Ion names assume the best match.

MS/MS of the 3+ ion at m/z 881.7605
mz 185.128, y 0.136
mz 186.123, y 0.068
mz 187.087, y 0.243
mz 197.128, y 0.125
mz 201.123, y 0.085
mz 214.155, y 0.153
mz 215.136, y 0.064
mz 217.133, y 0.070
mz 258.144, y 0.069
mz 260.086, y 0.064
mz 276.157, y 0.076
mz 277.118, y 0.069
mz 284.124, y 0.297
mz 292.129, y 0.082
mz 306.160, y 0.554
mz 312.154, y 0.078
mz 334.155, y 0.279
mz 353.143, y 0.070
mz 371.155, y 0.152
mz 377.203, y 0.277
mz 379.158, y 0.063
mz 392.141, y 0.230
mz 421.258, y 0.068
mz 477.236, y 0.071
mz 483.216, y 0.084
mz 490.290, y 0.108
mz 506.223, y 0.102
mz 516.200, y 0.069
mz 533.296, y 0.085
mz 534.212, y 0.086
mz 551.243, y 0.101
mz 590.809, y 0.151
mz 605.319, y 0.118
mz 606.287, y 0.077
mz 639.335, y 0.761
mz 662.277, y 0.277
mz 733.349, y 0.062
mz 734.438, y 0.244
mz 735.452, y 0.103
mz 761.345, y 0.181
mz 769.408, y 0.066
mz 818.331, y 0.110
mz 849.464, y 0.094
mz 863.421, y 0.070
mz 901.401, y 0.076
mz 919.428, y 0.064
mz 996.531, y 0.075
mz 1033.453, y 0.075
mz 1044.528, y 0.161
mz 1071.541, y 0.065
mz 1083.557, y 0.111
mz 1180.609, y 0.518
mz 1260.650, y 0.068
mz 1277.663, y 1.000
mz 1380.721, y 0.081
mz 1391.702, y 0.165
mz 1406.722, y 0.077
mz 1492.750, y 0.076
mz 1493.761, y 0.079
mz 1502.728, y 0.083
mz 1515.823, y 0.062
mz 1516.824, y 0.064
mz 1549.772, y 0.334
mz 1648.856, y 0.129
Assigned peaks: 258.144: int(VGT), 284.124: int(PAD), 292.129: int(YQ), 306.160: a(2), 334.155: b(2), 371.155: int(PADS), 379.158: int(SYQ), 421.258: y(3), 590.809: y(9)^2, 639.335: y(10)^2, 662.277: int(PADSYQ), 734.438: y(5), 849.464: y(6), 996.531: y(7), 1083.557: y(8), 1180.609: y(9), 1260.650: y(10)-17, 1277.663: y(10), 1391.702: y(11), 1492.750: y(12), 1493.761: y(12) M+1, 1549.772: y(13), 1648.856: y(14)
Best hit: FWPADSYQVGTNPPSFDK[Carbamidomethyl]QFVR (70%)

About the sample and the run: The sample under study is from Cupriavidus metallidurans CH34. The sample: medium: Tris-buffered mineral salt medium with sodium gluconate. Proteolytic enzyme: trypsin. For these measurements the instrument was Orbitrap Exploris 480 and fragmentation was done by HCD.